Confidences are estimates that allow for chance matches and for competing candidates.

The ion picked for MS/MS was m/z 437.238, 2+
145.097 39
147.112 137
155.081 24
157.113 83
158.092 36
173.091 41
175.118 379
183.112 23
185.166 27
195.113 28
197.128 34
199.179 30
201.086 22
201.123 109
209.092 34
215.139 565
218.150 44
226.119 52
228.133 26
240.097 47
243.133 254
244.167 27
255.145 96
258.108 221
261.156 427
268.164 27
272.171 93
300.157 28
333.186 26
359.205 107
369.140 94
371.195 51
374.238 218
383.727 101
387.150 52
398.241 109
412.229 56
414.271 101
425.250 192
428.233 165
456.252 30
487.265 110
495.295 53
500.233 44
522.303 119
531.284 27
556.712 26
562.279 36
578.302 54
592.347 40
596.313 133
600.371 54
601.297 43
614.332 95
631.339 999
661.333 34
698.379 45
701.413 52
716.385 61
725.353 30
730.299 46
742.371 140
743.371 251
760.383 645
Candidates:
1. IEGAEINK - 50%
2. LEGAEINK - 50%
Fragment annotation, taking the likeliest candidate:
147.112  y1
173.091  int. AE-CO
201.086  int. AE
215.139  a2
228.133  int. IN
240.097  int. EGA-H2O
243.133  b2
258.108  int. EGA
261.156  y2
300.157  b3
371.195  b4
374.238  y3
387.150  int. EGAE
428.233  parent-H2O^2
500.233  b5
631.339  y6
742.371  y7-H2O
760.383  y7

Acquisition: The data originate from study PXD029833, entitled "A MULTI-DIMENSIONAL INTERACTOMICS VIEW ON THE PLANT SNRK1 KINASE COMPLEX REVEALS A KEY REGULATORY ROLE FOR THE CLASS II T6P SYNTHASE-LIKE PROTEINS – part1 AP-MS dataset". The analysed material came from Arabidopsis thaliana. Protein digestion was performed with trypsin.